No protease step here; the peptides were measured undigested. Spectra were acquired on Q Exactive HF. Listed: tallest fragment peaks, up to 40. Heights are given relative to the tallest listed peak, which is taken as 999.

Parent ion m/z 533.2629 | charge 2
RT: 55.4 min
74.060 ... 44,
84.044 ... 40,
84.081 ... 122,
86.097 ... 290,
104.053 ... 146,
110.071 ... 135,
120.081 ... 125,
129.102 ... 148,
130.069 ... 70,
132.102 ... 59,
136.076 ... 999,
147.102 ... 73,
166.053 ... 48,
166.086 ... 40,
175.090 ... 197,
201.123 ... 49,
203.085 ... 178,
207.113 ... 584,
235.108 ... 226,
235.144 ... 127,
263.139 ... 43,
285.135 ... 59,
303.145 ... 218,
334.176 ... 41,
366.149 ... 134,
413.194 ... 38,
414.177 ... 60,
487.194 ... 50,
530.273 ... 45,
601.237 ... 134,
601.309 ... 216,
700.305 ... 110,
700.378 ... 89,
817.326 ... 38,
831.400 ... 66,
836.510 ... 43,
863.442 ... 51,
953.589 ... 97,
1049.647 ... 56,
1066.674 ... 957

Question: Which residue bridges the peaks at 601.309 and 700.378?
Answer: The gap is 99.069, which matches valine (V), residue mass 99.068.

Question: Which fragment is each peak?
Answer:
* 166.086 = y1 +F
* 303.145 = y2 +H
* 530.273 = y4 +VQ
* 601.309 = y5 +A
* 700.378 = y6 +V
* 863.442 = y7 +Y
* 203.085 = b2 +MA
* 366.149 = b3 +Y
* 285.135 = y2-H2O
* 413.194 = y3-H2O
* 414.177 = y3-NH3
* 175.090 = a2
* 207.113 = internal-AY-CO
* 235.108 = internal-AY
* 235.144 = internal-YV-CO
* 263.139 = internal-YV
* 334.176 = internal-AYV
* 84.044 = imm. Q-NH3
* 104.053 = imm. M
* 110.071 = imm. H
* 120.081 = imm. F
* 136.076 = imm. Y

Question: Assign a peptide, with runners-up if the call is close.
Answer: MAYVAVQHF
Confidence: 99%